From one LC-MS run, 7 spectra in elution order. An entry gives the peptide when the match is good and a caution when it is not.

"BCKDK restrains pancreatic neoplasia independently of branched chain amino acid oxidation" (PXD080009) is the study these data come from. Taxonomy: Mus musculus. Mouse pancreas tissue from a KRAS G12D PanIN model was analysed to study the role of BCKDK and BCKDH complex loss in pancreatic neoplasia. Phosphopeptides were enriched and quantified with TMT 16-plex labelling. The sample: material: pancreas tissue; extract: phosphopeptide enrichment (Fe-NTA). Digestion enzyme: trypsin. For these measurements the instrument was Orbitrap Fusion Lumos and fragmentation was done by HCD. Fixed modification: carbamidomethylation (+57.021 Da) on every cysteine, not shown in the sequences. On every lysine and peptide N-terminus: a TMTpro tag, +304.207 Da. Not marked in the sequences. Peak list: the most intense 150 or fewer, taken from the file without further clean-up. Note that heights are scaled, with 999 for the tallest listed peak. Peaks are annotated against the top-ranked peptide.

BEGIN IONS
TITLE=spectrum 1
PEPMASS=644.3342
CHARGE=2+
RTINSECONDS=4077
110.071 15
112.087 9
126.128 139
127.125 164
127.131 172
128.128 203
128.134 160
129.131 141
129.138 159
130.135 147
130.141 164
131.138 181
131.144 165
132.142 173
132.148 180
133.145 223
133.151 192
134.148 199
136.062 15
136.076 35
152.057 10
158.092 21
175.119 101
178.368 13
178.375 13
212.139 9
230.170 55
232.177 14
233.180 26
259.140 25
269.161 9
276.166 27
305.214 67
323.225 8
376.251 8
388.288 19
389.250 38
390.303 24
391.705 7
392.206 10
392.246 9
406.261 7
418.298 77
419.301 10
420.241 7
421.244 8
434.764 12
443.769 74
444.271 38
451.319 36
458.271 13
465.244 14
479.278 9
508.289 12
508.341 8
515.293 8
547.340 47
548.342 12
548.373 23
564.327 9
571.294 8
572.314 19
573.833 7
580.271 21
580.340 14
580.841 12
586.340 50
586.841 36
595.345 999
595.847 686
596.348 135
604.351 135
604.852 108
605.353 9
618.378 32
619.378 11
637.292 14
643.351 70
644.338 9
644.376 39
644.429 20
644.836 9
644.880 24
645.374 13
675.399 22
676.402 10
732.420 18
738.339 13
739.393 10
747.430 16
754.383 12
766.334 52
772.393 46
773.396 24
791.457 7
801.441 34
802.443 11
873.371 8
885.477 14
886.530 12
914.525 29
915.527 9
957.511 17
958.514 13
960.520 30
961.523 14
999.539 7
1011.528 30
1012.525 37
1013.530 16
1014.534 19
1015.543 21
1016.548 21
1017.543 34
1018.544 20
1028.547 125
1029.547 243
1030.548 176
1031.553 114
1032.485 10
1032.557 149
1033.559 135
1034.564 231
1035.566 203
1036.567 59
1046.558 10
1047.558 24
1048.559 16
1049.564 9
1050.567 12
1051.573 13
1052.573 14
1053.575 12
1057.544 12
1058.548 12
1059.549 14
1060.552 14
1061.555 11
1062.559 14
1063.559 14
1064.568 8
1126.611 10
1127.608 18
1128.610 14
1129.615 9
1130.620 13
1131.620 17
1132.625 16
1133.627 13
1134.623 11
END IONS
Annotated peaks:
mz,ion
112.087,R-NH3 immonium
126.128,reporter
127.125,reporter
127.131,reporter
128.128,reporter
128.134,reporter
129.131,reporter
129.138,reporter
130.135,reporter
130.141,reporter
131.138,reporter
131.144,reporter
132.142,reporter
132.148,reporter
133.145,reporter
133.151,reporter
134.148,reporter
158.092,y1-NH3
175.119,y1
259.140,y2-NH3
276.166,y2
305.214,whole tag
389.250,y3
390.303,a1
418.298,b1
419.301,b1 13C
458.271,y4-H3PO4
515.293,y5-H3PO4
547.340,b2
548.342,b2 13C
572.314,y6-H3PO4
595.345,precursor-H3PO4^2
595.847,precursor-H3PO4^2 13C
596.348,precursor-H3PO4^2 13C2
618.378,b3
619.378,b3 13C
644.338,precursor^2
644.836,precursor^2 13C
675.399,b4
676.402,b4 13C
732.420,b5
772.393,y8-H3PO4
773.396,y8-H3PO4 13C
801.441,b6-H3PO4
802.443,b6-H3PO4 13C
914.525,b7-H3PO4
915.527,b7-H3PO4 13C
Peptide candidates:
- LEAGGS[Phospho]LTR - confident, 99%
Bonds covered: 8 of 8

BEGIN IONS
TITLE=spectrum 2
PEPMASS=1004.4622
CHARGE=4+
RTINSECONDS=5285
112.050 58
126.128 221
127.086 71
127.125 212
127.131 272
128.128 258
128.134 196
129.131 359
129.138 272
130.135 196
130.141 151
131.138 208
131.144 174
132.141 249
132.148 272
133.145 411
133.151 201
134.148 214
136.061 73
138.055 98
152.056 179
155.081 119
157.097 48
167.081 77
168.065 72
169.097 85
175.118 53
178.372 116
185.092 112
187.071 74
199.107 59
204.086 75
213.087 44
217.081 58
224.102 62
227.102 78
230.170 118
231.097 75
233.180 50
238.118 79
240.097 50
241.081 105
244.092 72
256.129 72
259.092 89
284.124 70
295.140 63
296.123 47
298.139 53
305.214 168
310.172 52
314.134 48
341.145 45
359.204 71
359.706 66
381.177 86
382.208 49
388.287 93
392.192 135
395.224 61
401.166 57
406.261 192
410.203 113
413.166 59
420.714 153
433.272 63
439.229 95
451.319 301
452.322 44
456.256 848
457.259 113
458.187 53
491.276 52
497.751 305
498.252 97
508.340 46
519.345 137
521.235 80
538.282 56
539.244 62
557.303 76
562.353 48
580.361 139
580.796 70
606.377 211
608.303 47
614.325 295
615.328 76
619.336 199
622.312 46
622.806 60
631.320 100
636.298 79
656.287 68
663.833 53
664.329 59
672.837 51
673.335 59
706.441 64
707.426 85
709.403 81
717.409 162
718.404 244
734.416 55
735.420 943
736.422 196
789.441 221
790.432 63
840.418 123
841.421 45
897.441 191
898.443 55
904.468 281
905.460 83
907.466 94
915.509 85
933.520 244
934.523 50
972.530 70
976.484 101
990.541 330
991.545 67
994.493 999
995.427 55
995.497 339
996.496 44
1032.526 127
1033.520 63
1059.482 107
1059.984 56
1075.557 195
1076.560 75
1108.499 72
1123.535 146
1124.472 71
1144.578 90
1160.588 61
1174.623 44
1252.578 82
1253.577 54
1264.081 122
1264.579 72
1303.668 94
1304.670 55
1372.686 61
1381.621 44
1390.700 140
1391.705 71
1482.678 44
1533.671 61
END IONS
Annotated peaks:
mz,ion
126.128,reporter
127.086,GP-CO internal
127.125,reporter
127.131,reporter
128.128,reporter
128.134,reporter
129.131,reporter
129.138,reporter
130.135,reporter
130.141,reporter
131.138,reporter
131.144,reporter
132.141,reporter
132.148,reporter
133.145,reporter
133.151,reporter
134.148,reporter
155.081,GP internal
157.097,PS-CO internal
167.081,PS-H2O internal
169.097,AP internal
175.118,y1
185.092,PS internal
187.071,EG internal
199.107,PT internal
213.087,TE-H2O internal
217.081,SE internal
227.102,EP internal
231.097,TE internal
238.118,PTG-H2O internal
241.081,EE-H2O internal
256.129,PTG internal
259.092,EE internal
284.124,EPG internal
296.123,SEP-H2O internal
305.214,whole tag
314.134,SEP internal
341.145,GPEG internal
359.204,y3
381.177,EPGP internal
401.166,PSES internal
406.261,b1
410.203,PGPSA internal
413.166,EEPG internal
420.714,y8^2
439.229,y4-NH3
456.256,y4
457.259,y4 13C
497.751,y10^2
498.252,y10^2 13C
519.345,b2
539.244,PGPEGT internal
557.303,y5
606.377,b3
614.325,y6
615.328,y6 13C
707.426,a4
717.409,b4-H2O
735.420,b4
736.422,b4 13C
840.418,y8
841.421,y8 13C
897.441,y9
898.443,y9 13C
915.509,b6-H2O
933.520,b6
934.523,b6 13C
972.530,b7-H2O
976.484,y10-H2O
990.541,b7
991.545,b7 13C
994.493,y10
995.497,y10 13C
996.496,y10 13C2
1059.482,y21-H3PO4^2
1059.984,y21-H3PO4^2 13C
1123.535,y11
1174.623,b9
1252.578,y12
1253.577,y12 13C
1264.081,y26-H3PO4^2
1264.579,y26-H3PO4^2 13C
1303.668,b10
1304.670,b10 13C
1372.686,b11-H2O
1381.621,y13
1390.700,b11
1391.705,b11 13C
1482.678,y14
Peptide candidates:
- TLSEPTGPSESPGPSAPTGPVS[Phospho]DTEEEPGPEGTPPSR - tentative, 40%
- TLSEPTGPSESPGPSAPT[Phospho]GPVSDTEEEPGPEGTPPSR - doubtful, 25%
- TLSEPTGPSESPGPS[Phospho]APTGPVSDTEEEPGPEGTPPSR - doubtful, 20%
- TLSEPTGPSESPGPSAPTGPVSDT[Phospho]EEEPGPEGTPPSR - doubtful, 10%
The fragments leave the site open.

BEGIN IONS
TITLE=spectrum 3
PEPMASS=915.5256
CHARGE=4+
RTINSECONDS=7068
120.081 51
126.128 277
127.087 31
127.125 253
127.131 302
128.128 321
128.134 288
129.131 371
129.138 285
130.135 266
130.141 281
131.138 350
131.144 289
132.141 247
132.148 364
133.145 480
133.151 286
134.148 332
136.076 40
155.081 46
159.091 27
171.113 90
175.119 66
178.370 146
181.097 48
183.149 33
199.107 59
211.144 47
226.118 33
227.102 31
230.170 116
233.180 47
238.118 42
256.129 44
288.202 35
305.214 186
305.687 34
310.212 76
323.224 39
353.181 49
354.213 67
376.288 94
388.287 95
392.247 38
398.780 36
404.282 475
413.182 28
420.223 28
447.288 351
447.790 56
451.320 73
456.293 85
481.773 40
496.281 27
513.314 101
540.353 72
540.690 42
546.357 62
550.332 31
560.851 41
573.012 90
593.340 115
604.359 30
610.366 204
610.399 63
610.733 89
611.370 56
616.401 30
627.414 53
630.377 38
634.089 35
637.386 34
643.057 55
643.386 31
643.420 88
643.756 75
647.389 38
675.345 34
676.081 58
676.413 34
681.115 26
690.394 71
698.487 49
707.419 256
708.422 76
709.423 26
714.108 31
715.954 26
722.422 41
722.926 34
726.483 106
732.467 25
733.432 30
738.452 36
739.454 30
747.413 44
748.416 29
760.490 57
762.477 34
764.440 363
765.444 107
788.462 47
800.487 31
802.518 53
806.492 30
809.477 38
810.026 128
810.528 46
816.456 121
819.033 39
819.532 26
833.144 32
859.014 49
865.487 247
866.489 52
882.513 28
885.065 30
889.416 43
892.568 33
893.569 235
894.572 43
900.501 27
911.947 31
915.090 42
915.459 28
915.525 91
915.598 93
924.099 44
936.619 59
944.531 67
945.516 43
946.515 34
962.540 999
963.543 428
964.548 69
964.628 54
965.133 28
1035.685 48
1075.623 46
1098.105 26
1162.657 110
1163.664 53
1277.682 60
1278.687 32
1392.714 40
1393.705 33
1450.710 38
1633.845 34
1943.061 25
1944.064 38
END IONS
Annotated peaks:
mz,ion
126.128,reporter
127.087,GP-CO internal
127.125,reporter
127.131,reporter
128.128,reporter
128.134,reporter
129.131,reporter
129.138,reporter
130.135,reporter
130.141,reporter
131.138,reporter
131.144,reporter
132.141,reporter
132.148,reporter
133.145,reporter
133.151,reporter
134.148,reporter
155.081,GP internal
171.113,PT-CO internal
175.119,y1
181.097,PT-H2O internal
183.149,PI-CO internal
199.107,PT internal
211.144,PI internal
226.118,PQ internal
238.118,PTG-H2O internal
256.129,PTG internal
288.202,y2
305.214,whole tag
305.687,y5^2
310.212,VPI internal
353.181,PTGP internal
354.213,y6^2
392.247,b1
420.223,PPPQ internal
447.288,b3-H3PO4^2
447.790,b3-H3PO4^2 13C
481.773,y9^2
496.281,b3^2
513.314,y4
573.012,b7^3
610.366,y5
611.370,y5 13C
627.414,PPK internal
643.057,b9^3
643.386,b9^3 13C
676.081,b10^3
676.413,b10^3 13C
690.394,y6-NH3
707.419,y6
708.422,y6 13C
709.423,y6 13C2
726.483,PPKV internal
747.413,y7-NH3
748.416,y7-NH3 13C
760.490,b6-H3PO4^2
764.440,y7
765.444,y7 13C
809.477,b6^2
810.026,b7-H3PO4^2
810.528,b7-H3PO4^2 13C
833.144,b14^3
859.014,b7^2
865.487,y8
866.489,y8 13C
893.569,b3-H3PO4
894.572,b3-H3PO4 13C
915.525,precursor^4
936.619,PPKVPI internal
944.531,y9-H2O
945.516,y9-NH3
946.515,y9-NH3 13C
962.540,y9
963.543,y9 13C
964.548,y9 13C2
964.628,b10-H3PO4^2
965.133,b10-H3PO4^2 13C
1075.623,y10
1162.657,y11
1163.664,y11 13C
1277.682,y12
1278.687,y12 13C
1392.714,y13
1393.705,y13 13C
1633.845,y15
1943.061,y18
1944.064,y18 13C
Peptide candidates:
- SKS[Phospho]PPKVPIVIQDDSLPTGPPPQIR - confident, 98%
Bonds covered: 18 of 24

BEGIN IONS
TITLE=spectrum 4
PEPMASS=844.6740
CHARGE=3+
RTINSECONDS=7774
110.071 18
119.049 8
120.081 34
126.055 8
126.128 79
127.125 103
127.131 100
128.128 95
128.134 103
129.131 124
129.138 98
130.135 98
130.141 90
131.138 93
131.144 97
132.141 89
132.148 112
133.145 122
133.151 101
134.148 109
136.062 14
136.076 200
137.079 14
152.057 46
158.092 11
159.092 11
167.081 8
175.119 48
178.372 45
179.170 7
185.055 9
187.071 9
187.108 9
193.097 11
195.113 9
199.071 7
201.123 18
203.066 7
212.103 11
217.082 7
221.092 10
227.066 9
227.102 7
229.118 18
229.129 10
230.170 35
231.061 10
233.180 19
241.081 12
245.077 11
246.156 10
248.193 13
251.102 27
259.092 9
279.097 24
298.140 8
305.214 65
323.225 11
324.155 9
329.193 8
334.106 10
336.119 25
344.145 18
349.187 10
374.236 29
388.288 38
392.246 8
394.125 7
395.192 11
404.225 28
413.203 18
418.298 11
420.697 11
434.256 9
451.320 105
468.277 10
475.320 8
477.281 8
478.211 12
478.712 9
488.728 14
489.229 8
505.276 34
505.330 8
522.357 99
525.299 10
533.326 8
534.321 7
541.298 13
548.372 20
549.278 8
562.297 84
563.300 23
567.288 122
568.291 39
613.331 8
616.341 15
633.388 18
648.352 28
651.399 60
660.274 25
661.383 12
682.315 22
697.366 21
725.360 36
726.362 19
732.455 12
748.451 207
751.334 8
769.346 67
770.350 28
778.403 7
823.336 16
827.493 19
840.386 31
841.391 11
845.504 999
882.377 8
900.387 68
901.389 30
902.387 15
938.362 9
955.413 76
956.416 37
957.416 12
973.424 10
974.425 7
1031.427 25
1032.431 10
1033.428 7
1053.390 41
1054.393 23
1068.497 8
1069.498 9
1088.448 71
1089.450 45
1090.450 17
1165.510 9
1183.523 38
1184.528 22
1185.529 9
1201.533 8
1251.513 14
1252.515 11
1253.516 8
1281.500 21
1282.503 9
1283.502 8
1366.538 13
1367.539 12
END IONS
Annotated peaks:
mz,ion
126.128,reporter
127.125,reporter
127.131,reporter
128.128,reporter
128.134,reporter
129.131,reporter
129.138,reporter
130.135,reporter
130.141,reporter
131.138,reporter
131.144,reporter
132.141,reporter
132.148,reporter
133.145,reporter
133.151,reporter
134.148,reporter
136.076,Y immonium
137.079,Y immonium 13C
158.092,y1-NH3
175.119,y1
185.055,SD-H2O internal
193.097,GY-CO internal
201.123,DL-CO internal
203.066,SD internal
221.092,GY internal
229.118,DL internal
229.129,y2-NH3
231.061,DD internal
246.156,y2
251.102,YD-CO internal
279.097,YD internal
305.214,whole tag
329.193,y3-H2O
334.106,MSD internal
336.119,GYD internal
344.145,DDL internal
394.125,YDD internal
404.225,y4
505.276,b2-H3PO4
549.278,y5-H2O
562.297,b3-H3PO4
563.300,b3-H3PO4 13C
567.288,y5
568.291,y5 13C
660.274,b3
682.315,y6
725.360,b4-H3PO4
726.362,b4-H3PO4 13C
751.334,y7-H2O
769.346,y7
770.350,y7 13C
823.336,b4
840.386,b5-H3PO4
841.391,b5-H3PO4 13C
882.377,y8-H2O
900.387,y8
901.389,y8 13C
902.387,y8 13C2
938.362,b5
955.413,b6-H3PO4
956.416,b6-H3PO4 13C
957.416,b6-H3PO4 13C2
1031.427,y9
1032.431,y9 13C
1033.428,y9 13C2
1053.390,b6
1054.393,b6 13C
1068.497,b7-H3PO4
1069.498,b7-H3PO4 13C
1088.448,y10
1089.450,y10 13C
1090.450,y10 13C2
1183.523,b8-H3PO4
1184.528,b8-H3PO4 13C
1185.529,b8-H3PO4 13C2
1251.513,y11
1252.515,y11 13C
1253.516,y11 13C2
1281.500,b8
1282.503,b8 13C
1283.502,b8 13C2
1366.538,y12
1367.539,y12 13C
Peptide candidates:
- S[Phospho]MGYDDLDYGMMSDYGTAR - confident, 99%
Bonds covered: 15 of 18

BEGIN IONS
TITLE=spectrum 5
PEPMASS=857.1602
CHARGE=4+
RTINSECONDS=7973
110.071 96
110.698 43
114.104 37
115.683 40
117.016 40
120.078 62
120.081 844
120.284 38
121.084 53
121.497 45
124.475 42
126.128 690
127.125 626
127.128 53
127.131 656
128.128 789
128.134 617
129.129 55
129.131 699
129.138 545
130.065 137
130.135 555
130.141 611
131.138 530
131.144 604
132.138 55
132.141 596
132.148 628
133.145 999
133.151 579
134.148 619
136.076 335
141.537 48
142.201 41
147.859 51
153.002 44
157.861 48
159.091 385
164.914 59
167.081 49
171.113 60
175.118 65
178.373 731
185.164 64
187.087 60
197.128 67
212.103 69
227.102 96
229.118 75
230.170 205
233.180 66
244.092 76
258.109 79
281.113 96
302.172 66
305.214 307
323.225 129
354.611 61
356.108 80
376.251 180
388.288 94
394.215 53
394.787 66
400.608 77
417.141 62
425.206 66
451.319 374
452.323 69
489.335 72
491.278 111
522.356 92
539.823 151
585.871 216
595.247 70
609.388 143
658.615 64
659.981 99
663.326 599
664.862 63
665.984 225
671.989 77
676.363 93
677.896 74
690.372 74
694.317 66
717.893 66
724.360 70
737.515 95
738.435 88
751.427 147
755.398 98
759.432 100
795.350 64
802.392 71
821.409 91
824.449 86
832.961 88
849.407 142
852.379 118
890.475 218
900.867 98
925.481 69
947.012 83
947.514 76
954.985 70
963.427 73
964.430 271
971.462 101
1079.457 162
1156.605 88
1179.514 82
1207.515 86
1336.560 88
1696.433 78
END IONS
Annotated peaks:
mz,ion
120.081,F immonium
121.084,F immonium 13C
126.128,reporter
127.125,reporter
127.128,reporter
127.131,reporter
128.128,reporter
128.134,reporter
129.129,reporter
129.131,reporter
129.138,reporter
130.135,reporter
130.141,reporter
131.138,reporter
131.144,reporter
132.138,reporter
132.141,reporter
132.148,reporter
133.145,reporter
133.151,reporter
134.148,reporter
136.076,Y immonium
159.091,W immonium
229.118,EV internal
244.092,DQ internal
258.109,QE internal
305.214,whole tag
376.251,b1
417.141,DWD internal
451.319,y1
452.323,y1 13C
491.278,b2
522.356,y2
585.871,y5^2
609.388,y3
663.326,b4
677.896,y7-H3PO4^2
738.435,y4
751.427,y8-H3PO4^2
821.409,y15^3
832.961,y9-H3PO4^2
849.407,b5
890.475,y10-H3PO4^2
947.012,y11-H3PO4^2
947.514,y11-H3PO4^2 13C
964.430,b6
1079.457,b7
1207.515,b8
1336.560,b9
Peptide candidates:
- ADGDWDDQEVLDYFS[Phospho]DKESAK - confident, 99%
Bonds covered: 13 of 20

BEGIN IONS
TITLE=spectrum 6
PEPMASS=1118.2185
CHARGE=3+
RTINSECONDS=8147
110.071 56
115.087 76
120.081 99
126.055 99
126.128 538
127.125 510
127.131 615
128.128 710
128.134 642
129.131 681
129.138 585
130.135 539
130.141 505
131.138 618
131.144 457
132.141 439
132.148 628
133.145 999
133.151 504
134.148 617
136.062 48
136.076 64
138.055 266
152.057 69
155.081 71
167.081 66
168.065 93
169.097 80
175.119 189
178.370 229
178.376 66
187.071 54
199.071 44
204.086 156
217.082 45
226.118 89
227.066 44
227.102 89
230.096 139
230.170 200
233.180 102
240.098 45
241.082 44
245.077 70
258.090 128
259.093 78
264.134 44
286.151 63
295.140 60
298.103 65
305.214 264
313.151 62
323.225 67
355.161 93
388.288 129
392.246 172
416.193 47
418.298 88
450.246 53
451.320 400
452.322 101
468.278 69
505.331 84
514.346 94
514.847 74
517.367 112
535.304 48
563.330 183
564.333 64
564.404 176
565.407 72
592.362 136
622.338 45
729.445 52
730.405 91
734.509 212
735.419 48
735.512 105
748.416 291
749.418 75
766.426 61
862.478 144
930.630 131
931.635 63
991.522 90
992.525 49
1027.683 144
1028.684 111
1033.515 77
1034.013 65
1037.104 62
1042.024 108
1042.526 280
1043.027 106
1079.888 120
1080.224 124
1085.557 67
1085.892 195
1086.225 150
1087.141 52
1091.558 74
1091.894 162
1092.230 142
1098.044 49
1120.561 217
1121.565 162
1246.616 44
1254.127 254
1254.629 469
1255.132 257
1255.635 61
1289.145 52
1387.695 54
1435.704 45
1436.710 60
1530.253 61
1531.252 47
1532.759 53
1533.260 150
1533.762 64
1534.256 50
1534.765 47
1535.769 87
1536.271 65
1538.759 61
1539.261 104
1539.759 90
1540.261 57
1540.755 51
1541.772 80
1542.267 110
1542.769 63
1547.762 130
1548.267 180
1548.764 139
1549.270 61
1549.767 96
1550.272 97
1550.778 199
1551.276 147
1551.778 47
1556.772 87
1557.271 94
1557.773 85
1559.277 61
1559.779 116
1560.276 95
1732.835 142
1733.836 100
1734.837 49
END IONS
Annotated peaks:
mz,ion
120.081,F immonium
126.128,reporter
127.125,reporter
127.131,reporter
128.128,reporter
128.134,reporter
129.131,reporter
129.138,reporter
130.135,reporter
130.141,reporter
131.138,reporter
131.144,reporter
132.141,reporter
132.148,reporter
133.145,reporter
133.151,reporter
134.148,reporter
175.119,y1
286.151,y2-NH3
305.214,whole tag
392.246,b1
450.246,y3
505.331,b2
563.330,y4
564.333,y4 13C
592.362,b3
748.416,b5-H3PO4
749.418,b5-H3PO4 13C
862.478,y7
991.522,y8
992.525,y8 13C
1033.515,y18-NH3^2
1034.013,y18-NH3^2 13C
1042.024,y18^2
1085.557,precursor-H3PO4^3
1085.892,precursor-H3PO4^3 13C
1086.225,precursor-H3PO4^3 13C2
1120.561,y9
1121.565,y9 13C
1254.127,y22^2
1254.629,y22^2 13C
1255.132,y22^2 13C2
1255.635,y22^2 13C3
1435.704,y12
1436.710,y12 13C
1732.835,y15
1733.836,y15 13C
1734.837,y15 13C2
Peptide candidates:
- SLSSS[Phospho]PQAQPPRPAELSDEEVAELFQR - leaning, 80%
- SLSS[Phospho]SPQAQPPRPAELSDEEVAELFQR - doubtful, 15%
The fragments leave the site open.

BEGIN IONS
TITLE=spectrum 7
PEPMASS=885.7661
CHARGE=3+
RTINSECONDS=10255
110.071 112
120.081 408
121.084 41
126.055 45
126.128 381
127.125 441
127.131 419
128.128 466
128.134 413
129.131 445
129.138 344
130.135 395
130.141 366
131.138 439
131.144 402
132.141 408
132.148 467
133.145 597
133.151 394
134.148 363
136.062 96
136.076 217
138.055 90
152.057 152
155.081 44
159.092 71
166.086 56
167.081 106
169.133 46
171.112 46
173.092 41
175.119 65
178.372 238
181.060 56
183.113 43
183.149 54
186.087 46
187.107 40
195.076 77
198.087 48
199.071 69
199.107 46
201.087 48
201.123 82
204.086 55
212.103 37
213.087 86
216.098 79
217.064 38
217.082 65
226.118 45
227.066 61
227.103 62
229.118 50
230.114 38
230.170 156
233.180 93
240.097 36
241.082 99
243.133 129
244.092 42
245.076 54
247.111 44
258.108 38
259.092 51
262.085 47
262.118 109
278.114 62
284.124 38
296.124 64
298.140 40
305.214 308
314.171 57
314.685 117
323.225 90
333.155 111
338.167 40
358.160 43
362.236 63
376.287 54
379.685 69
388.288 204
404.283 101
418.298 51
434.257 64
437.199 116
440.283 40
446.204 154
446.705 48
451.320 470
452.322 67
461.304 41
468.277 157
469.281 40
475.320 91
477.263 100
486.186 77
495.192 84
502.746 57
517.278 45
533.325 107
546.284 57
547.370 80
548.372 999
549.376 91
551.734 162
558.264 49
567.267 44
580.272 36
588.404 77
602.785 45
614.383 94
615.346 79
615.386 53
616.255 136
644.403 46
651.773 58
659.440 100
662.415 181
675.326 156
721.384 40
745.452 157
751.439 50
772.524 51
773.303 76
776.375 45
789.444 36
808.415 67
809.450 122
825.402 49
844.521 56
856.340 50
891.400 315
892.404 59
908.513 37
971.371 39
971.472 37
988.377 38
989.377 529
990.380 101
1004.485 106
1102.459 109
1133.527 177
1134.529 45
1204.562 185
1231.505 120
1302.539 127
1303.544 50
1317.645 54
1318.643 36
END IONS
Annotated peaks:
mz,ion
120.081,F immonium
121.084,F immonium 13C
126.128,reporter
127.125,reporter
127.131,reporter
128.128,reporter
128.134,reporter
129.131,reporter
129.138,reporter
130.135,reporter
130.141,reporter
131.138,reporter
131.144,reporter
132.141,reporter
132.148,reporter
133.145,reporter
133.151,reporter
134.148,reporter
171.112,AV internal
173.092,EA-CO internal
186.087,NA internal
199.071,TD-H2O internal
201.087,EA internal
201.123,DL-CO internal
212.103,NP internal
217.082,TD internal
229.118,DL internal
243.133,LE internal
247.111,VM[Oxidation] internal
262.085,M[Oxidation]N internal
262.118,FN internal
305.214,whole tag
314.171,LEA internal
333.155,FNA internal
358.160,DLE internal
362.236,b1
451.320,y1
452.322,y1 13C
477.263,b2
546.284,b3-H3PO4
548.372,y2
549.376,y2 13C
644.403,y3-H2O
662.415,y3
675.326,b4-H3PO4
745.452,y4-CH4SO
773.303,b4
776.375,b5-H3PO4
809.450,y4
844.521,y5-CH4SO
856.340,b5-H2O
891.400,b6-H3PO4
892.404,b6-H3PO4 13C
908.513,y5
971.371,b6-H2O
989.377,b6
990.380,b6 13C
1004.485,b7-H3PO4
1102.459,b7
1133.527,b8-H3PO4
1134.529,b8-H3PO4 13C
1204.562,b9-H3PO4
1231.505,b8
1302.539,b9
1303.544,b9 13C
1317.645,b10-H3PO4
1318.643,b10-H3PO4 13C
Peptide candidates:
- GDS[Phospho]ETDLEALFNAVM[Oxidation]NPK - confident, 99%
Bonds covered: 12 of 17